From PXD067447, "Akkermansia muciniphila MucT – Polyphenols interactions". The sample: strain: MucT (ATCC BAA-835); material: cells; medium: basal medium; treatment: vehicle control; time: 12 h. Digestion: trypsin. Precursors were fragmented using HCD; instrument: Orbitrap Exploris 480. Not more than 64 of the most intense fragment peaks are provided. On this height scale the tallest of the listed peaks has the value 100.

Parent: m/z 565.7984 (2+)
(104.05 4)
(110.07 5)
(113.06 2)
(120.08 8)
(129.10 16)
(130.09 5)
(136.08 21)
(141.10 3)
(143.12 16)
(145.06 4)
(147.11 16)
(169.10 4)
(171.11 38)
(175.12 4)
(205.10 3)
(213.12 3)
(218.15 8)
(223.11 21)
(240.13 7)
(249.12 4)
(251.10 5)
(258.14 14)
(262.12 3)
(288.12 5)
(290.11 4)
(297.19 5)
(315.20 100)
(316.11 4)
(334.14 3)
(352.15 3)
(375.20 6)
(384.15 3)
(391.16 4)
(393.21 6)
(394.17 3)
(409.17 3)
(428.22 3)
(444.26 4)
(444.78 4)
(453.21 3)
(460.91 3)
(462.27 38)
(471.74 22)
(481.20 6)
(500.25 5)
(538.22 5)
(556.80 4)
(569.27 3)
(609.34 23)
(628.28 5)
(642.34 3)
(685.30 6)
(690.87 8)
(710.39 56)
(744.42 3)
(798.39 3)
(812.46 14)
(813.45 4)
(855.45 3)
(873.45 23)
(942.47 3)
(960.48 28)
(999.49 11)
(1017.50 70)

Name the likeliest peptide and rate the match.
LGSYTFFPAK (prob. 99%)

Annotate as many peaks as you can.
y3 at 315.20, y9 at 1017.50, y6 at 710.39, b2 at 171.11, y4 at 462.27, y8 at 960.48, y5 at 609.34, y7 at 873.45, y8-H2O²⁺ at 471.74, Y immonium at 136.08, SY-CO internal at 223.11, y1-H2O at 129.10, y1 at 147.11, a2 at 143.12, b3 at 258.14, y9-H2O at 999.49, F immonium at 120.08, y2 at 218.15, b3-H2O at 240.13, y3-H2O at 297.19, y9-H2O²⁺ at 500.25, y1-NH3 at 130.09, SY internal at 251.10, p-H2O²⁺ at 556.80, TF internal at 249.12, PA internal at 169.10, y4-H2O at 444.26, GS internal at 145.06, PA-CO internal at 141.10, y7-H2O²⁺ at 428.22, SYT internal at 352.15, b7-H2O at 798.39, SYT-H2O internal at 334.14, y8-H2O at 942.47, y7-H2O at 855.45, GSYT internal at 409.17

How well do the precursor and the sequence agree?
From the calculated m/z, 565.7977, an error of +1.3 ppm follows.

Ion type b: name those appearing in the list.
b2 and b3.

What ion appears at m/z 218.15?
The ion y2 accounts for m/z 218.15: the last 2 residues (AK), charge 1+.